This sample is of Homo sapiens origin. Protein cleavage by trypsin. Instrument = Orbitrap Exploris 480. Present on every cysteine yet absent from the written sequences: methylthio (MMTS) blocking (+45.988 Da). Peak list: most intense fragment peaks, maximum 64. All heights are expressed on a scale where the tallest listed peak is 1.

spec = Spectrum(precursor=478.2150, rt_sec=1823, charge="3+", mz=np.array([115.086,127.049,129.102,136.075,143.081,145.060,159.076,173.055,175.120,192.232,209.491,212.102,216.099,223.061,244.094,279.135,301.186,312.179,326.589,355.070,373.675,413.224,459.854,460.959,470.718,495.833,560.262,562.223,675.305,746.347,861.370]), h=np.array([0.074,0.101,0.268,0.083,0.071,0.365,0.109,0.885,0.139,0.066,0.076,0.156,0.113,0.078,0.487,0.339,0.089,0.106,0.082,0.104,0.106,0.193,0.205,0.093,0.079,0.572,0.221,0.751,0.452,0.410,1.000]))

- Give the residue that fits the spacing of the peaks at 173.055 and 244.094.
  The two peaks differ by 71.039; this matches alanine (A), residue mass 71.037.

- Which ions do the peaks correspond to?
  int. AA-CO at 115.086; int. AA at 143.081; a2 at 145.060; int. TG at 159.076; b2 at 173.055; y1 at 175.120; a3 at 216.099; b3 at 244.094; y2 at 312.179; y6++ at 373.675; y3 at 413.224; y4 at 562.223; y5 at 675.305; y6 at 746.347; y7 at 861.370

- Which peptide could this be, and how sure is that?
  DGAATGVDAICTHR (99%)